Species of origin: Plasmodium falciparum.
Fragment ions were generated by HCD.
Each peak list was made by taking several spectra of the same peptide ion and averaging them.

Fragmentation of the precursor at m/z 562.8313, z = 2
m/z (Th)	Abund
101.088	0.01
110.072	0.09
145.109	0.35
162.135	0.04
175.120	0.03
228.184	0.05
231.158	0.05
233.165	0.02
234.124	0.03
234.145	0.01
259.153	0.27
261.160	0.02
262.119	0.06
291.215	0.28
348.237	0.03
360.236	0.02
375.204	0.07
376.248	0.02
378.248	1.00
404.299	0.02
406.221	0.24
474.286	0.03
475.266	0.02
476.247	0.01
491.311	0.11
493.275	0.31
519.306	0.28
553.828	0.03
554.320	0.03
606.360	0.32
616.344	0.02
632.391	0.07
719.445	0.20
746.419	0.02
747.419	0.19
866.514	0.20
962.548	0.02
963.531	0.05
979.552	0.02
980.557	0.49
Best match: [iTRAQ4plex]-NFLIDSK[iTRAQ4plex]
P(correct): 99%
Theoretical neutral mass: 1123.6481 Da
Intensity explained: 79%
Cleavages seen: 6 of 6
Ion assignments:
291.215	y1 +K[iTRAQ4plex]
378.248	y2 +S
493.275	y3 +D
606.360	y4 +I
719.445	y5 +L
866.514	y6 +F
259.153	b1 +[iTRAQ4plex]-N
406.221	b2 +F
519.306	b3 +L
632.391	b4 +I
747.419	b5 +D
360.236	y2-H2O
475.266	y3-H2O
476.247	y3-NH3
231.158	a1
491.311	a3
553.828	parent-H2O++
554.320	parent-NH3++
233.165	int. FL-CO
261.160	int. FL
145.109	tag ion